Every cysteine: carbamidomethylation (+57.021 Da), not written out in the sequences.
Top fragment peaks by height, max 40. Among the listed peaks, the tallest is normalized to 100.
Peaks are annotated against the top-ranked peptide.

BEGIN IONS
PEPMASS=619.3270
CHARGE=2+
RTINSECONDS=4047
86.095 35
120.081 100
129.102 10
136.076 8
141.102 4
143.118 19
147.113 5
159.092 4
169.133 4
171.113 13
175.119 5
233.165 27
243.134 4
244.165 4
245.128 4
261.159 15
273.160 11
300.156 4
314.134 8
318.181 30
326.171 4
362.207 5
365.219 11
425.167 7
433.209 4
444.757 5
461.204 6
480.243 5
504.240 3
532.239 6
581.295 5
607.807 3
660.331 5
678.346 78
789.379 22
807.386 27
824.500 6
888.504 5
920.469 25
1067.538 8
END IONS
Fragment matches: y1 +K = 147.113; y3 +FA = 365.219; y4 +D = 480.243; y5 +T = 581.295; y6 +P = 678.346; y7 +E = 807.386; y8 +L = 920.469; y9 +F = 1067.538; b2 +GL = 171.113; b3 +F = 318.181; y1-H2O = 129.102; y6-H2O = 660.331; y7-H2O = 789.379; a2 = 143.118; internal LF-CO = 233.165; internal LE = 243.134; internal LF = 261.159; internal PTD = 314.134; internal PTDF = 461.204; internal PTDFA = 532.239; Imm-L/I = 86.095; Imm-F = 120.081
Potential peptides:
#1 GLFLEPTDFAK - 99%
Mods: none
Calculated monoisotopic mass: 1236.6390 Da
Precursor error: +0.3 ppm
Backbone bonds with an ion: 8 of 10
From protein: Pyruvate carboxylase (SMACR_05967, A0A8S8ZUM7)
Protein positions: 949-959
Measured neutral mass: 1236.639 Da
Peptide ends: one end was not made by the enzyme
Order not shown by the fragments: G1-L2, F9-A10

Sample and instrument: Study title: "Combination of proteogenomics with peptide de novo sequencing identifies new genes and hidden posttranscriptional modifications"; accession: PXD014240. Sample organism: Sordaria macrospora. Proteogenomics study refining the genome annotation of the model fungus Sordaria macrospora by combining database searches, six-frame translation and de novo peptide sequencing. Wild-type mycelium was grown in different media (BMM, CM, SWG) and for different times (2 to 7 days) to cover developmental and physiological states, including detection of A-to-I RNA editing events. The sample: strain: R19027 (wild type); genotype: wild type; genome: PRJNA391581; material: mycelium; time: 7 days; medium: BMM liquid medium; method: trypsin digestion, pH 8. Enzyme used for proteolysis: trypsin.